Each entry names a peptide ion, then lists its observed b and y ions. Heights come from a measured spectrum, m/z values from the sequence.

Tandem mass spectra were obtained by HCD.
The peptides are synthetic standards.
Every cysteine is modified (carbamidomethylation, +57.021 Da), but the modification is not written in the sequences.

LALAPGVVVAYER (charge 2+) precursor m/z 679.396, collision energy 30
[175.119,1] (y1)|[185.128,24] (b2)|[298.213,40] (b3)|[369.250,10] (b4)|
[467.225,3] (y3)|[495.274,32] (y9++)|[523.324,2] (b6)|[530.793,5] (y10++)|
[538.262,5] (y4)|[637.330,9] (y5)|[736.399,12] (y6)|[835.467,4] (y7)|
[892.489,9] (y8)|[989.541,100] (y9)|[1060.579,13] (y10)|[1173.663,5] (y11)|
[1244.700,2] (y12)

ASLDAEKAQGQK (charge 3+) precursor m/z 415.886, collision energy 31
[147.113,30] (y1)|[159.076,31] (b2)|[275.171,21] (y2)|[330.195,8] (y6++)|
[332.193,14] (y3)|[394.717,8] (y7++)|[430.235,41] (y8++)|[460.251,8] (y4)|
[487.749,100] (y9++)|[531.289,31] (y5)|[544.291,37] (y10++)|[587.807,34] (y11++)|
[659.383,22] (y6)|[715.362,2] (b7)|[788.426,12] (y7)|[859.463,10] (y8)|
[974.490,15] (y9)

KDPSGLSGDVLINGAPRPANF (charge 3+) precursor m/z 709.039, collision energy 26
[166.086,12] (y1)|[244.129,3] (b2)|[280.129,3] (y2)|[351.190,11] (y6++)|
[429.204,5] (b9++)|[448.219,5] (y4)|[472.241,4] (y9++)|[478.738,11] (b10++)|
[528.783,3] (y10++)|[535.280,15] (b11++)|[585.325,3] (y11++)|[591.822,6] (b12++)|
[598.320,7] (b6)|[648.843,3] (b13++)|[677.354,17] (b14++)|[685.352,4] (b7)|
[701.373,100] (y6)|[712.873,3] (b15++)|[772.410,11] (y7)|[829.432,42] (y8)|
[839.450,8] (b17++)|[857.400,19] (b9)|[923.495,4] (b19++)|[943.474,68] (y9)|
[956.468,44] (b10)|[980.516,9] (b20++)|[1056.558,15] (y10)|[1069.552,57] (b11)|
[1169.643,4] (y11)|[1182.636,11] (b12)

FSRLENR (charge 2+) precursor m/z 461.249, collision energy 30
[175.119,63] (y1)|[235.108,13] (b2)|[289.162,100] (y2)|[317.171,5] (b5++)|
[344.198,7] (y5++)|[387.714,11] (y6++)|[391.209,20] (b3)|[418.204,18] (y3)|
[504.293,5] (b4)|[531.289,42] (y4)|[633.336,82] (b5)|[747.378,37] (b6)

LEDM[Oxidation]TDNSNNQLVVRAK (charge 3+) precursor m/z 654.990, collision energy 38
[147.113,5] (y1)|[218.150,8] (y2)|[243.134,40] (b2)|[286.698,2] (y5++)|
[343.240,1] (y6++)|[358.161,23] (b3)|[374.251,42] (y3)|[464.290,2] (y8++)|
[473.319,72] (y4)|[505.196,6] (b4)|[564.828,5] (y10++)|[572.388,100] (y5)|
[621.849,6] (y11++)|[679.363,6] (y12++)|[685.472,79] (y6)|[721.271,5] (b6)|
[729.887,5] (y13++)|[813.531,31] (y7)|[835.314,2] (b7)|[860.918,2] (y15++)|
[922.346,2] (b8)|[927.573,23] (y8)|[1041.616,11] (y9)|[1128.648,13] (y10)|
[1242.691,10] (y11)|[1357.718,6] (y12)|[1458.766,2] (y13)

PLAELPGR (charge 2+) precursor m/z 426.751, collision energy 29
[175.119,4] (y1)|[211.144,25] (b2)|[282.181,6] (b3)|[329.193,17] (y3)|
[411.224,5] (b4)|[442.277,21] (y4)|[571.320,20] (y5)|[642.357,100] (y6)|
[755.441,40] (y7)

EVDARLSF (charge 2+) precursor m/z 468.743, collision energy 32
[166.086,39] (y1)|[229.118,4] (b2)|[253.118,12] (y2)|[522.303,13] (y4)|
[571.283,2] (b5)|[593.341,38] (y5)|[708.367,100] (y6)|[771.400,9] (b7)|
[807.436,4] (y7)

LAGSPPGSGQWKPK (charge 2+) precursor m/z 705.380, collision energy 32
[147.113,6] (y1)|[185.128,16] (b2)|[242.150,11] (b3)|[244.166,23] (y2)|
[329.182,8] (b4)|[372.261,4] (y3)|[426.235,2] (b5)|[492.767,13] (y9++)|
[541.293,100] (y10++)|[580.309,2] (b7)|[584.809,3] (y11++)|[648.838,4] (y13++)|
[743.420,2] (y6)|[830.452,18] (y7)|[887.473,7] (y8)|[984.526,28] (y9)|
[1081.579,44] (y10)|[1225.632,7] (y12)

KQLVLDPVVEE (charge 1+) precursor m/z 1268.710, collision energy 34
[148.060,2] (y1)|[257.161,13] (b2)|[370.245,33] (b3)|[376.171,12] (y3)|
[469.313,42] (b4)|[572.293,33] (y5)|[582.397,33] (b5)|[697.424,100] (b6)|
[893.545,13] (b8)|[992.614,8] (b9)

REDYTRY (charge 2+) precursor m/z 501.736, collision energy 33
[182.081,53] (y1)|[286.151,7] (b2)|[338.182,7] (y2)|[401.178,100] (b3)|
[411.199,60] (b6++)|[439.230,40] (y3)|[564.241,47] (b4)|[602.293,93] (y4)|
[665.289,40] (b5)|[717.320,33] (y5)|[846.363,40] (y6)

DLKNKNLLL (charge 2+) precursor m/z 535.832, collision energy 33
[132.102,49] (y1)|[229.118,57] (b2)|[245.186,100] (y2)|[300.179,3] (b5++)|
[357.201,37] (b6++)|[413.743,89] (b7++)|[421.777,69] (y7++)|[470.285,71] (b8++)|
[471.256,26] (b4)|[478.319,37] (y8++)|[599.351,34] (b5)|[600.408,9] (y5)|
[713.394,26] (b6)|[714.451,34] (y6)|[826.478,57] (b7)|[842.546,34] (y7)|
[939.562,11] (b8)